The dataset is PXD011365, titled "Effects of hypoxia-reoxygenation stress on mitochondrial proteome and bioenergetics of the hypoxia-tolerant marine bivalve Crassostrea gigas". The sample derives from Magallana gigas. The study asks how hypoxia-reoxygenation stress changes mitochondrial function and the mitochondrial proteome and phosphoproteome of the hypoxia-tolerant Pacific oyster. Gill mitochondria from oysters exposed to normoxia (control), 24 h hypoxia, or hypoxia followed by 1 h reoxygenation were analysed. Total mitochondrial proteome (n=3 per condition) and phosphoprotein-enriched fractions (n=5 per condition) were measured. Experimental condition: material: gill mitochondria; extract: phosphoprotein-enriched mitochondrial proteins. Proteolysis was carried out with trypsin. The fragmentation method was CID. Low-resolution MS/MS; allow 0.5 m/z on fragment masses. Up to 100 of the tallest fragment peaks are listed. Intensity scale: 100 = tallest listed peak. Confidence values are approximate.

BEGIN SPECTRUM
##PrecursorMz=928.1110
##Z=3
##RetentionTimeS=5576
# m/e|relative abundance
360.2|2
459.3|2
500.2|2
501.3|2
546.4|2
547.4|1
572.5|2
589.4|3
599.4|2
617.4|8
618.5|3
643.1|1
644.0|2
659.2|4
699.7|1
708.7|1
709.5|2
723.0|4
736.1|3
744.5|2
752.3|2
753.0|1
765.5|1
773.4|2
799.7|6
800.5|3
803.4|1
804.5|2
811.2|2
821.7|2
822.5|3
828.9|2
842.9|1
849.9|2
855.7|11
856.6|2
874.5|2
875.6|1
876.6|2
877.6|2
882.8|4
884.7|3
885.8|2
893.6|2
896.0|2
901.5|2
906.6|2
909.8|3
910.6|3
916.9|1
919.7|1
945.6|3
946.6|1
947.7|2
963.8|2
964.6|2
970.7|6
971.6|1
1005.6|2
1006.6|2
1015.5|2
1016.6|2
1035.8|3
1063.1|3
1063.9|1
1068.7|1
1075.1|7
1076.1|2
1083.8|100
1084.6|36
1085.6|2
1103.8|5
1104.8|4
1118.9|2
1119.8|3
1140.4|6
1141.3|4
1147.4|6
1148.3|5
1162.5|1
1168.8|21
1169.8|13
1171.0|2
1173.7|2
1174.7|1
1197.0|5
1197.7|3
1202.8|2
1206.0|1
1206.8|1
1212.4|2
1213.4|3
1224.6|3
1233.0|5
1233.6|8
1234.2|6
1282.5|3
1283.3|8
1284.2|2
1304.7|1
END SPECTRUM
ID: AFVEGLPEGLQHEC(pam)GEGGQNLSVGQR
Posterior probability: 30%
Competing matches: AFVEGLPEGIQHEC(pam)GEGGQNLSVGQR (confidence 30%)
These differ only by I and L, which have the same mass.
Precursor neutral mass: 2781.311 Da
Assignments (first sequence):
- b6, 617.4
- b6 13C, 618.5
- y6, 659.2
- y7, 773.4
- y24(3+), 855.7
- y10, 1015.5
- y10 13C, 1016.6
- y20(2+), 1083.8
- b21(2+), 1118.9
- y22(2+), 1168.8
- y23(2+), 1233.0
- y24(2+), 1282.5